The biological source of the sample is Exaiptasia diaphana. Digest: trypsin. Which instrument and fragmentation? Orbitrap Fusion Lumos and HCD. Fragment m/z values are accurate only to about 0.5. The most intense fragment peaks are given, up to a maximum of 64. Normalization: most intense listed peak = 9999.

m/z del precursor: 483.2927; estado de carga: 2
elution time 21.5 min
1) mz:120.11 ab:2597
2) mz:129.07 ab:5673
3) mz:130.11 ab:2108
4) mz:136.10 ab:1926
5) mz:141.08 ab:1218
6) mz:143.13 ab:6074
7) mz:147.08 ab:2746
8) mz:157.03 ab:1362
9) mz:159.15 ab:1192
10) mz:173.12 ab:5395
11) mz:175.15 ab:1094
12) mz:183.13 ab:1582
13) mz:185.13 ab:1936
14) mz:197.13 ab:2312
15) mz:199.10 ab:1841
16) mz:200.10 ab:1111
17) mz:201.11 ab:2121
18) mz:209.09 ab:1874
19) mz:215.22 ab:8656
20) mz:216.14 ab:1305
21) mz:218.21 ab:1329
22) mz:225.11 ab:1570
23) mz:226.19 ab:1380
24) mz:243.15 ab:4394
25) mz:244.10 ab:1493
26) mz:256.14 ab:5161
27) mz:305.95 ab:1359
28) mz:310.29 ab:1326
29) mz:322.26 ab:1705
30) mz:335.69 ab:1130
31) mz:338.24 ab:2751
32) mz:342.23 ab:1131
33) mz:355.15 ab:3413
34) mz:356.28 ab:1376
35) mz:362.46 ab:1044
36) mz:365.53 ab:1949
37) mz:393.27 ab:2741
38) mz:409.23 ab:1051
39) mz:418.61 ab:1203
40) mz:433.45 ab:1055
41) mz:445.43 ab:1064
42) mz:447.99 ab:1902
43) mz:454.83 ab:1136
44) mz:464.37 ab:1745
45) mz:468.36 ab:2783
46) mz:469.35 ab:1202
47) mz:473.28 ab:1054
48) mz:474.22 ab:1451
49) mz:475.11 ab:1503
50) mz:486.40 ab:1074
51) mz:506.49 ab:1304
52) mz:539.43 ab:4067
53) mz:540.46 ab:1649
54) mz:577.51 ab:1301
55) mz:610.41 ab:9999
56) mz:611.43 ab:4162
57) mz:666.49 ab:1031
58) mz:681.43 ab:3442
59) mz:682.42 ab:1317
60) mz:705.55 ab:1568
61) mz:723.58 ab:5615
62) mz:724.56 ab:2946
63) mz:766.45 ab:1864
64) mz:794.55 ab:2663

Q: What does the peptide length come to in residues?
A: 9 residues in total.

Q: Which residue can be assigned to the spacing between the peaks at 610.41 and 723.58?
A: They sit 113.17 apart, and that matches leucine or isoleucine (L/I) (residue mass 113.08).

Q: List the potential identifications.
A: ELIAAIHAK - 99%

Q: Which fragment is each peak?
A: y1-H2O at 129.07, y1 at 147.08, a2 at 215.22, y2 at 218.21, b2-H2O at 225.11, b2 at 243.15, y6(2+) at 305.95, b3-H2O or y3-NH3 at 338.24, y3 at 355.15, b3 at 356.28, y7(2+) at 362.46, y4 at 468.36, y4 M+1 at 469.35, y5 at 539.43, y5 M+1 at 540.46, y6 at 610.41, y7 at 723.58, y7 M+1 at 724.56

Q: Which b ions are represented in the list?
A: b2 and b3.

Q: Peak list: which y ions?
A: y1, y2, y3, y4, y5, y6 and y7.

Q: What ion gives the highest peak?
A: m/z 610.41 = y6; the last 6 residues (AAIHAK), charge 1+.